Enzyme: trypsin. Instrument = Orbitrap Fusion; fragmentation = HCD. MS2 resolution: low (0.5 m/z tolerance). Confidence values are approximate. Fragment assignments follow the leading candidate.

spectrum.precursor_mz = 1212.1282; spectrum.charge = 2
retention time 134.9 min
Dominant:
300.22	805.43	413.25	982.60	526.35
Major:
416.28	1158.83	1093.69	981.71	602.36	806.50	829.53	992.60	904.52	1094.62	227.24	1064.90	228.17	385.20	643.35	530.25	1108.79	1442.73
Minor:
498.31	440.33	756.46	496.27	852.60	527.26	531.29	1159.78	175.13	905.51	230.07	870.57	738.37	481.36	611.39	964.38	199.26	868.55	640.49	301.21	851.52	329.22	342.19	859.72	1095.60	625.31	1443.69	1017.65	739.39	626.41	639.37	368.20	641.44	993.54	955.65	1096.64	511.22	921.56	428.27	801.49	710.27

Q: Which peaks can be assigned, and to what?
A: y1 = 175.13, y3 = 416.28, y4 = 531.29, y5 = 602.36, y7 = 829.53, y8 = 992.60, y9 = 1093.69, y12 = 1442.73, b3 = 300.22, b4 = 413.25, b5 = 526.35, b6 = 639.37, b8 = 868.55, b9 = 981.71, b10 = 1096.64, b8-NH3 = 851.52, a5 = 498.31, a6 = 611.39, b5 iso1 = 527.26, y8 iso1 = 993.54, y9 iso1 = 1094.62, y12 iso1 = 1443.69

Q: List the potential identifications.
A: ADILLLDNIDSFTYNLADQLR [99%]

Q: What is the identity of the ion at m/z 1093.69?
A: The ion observed at m/z 1093.69 is y9. It represents the last 9 residues (TYNLADQLR), charge 1+.

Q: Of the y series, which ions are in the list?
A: y1, y3, y4, y5, y7, y8, y9 and y12.

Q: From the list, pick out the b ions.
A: b3, b4, b5, b6, b8, b9 and b10.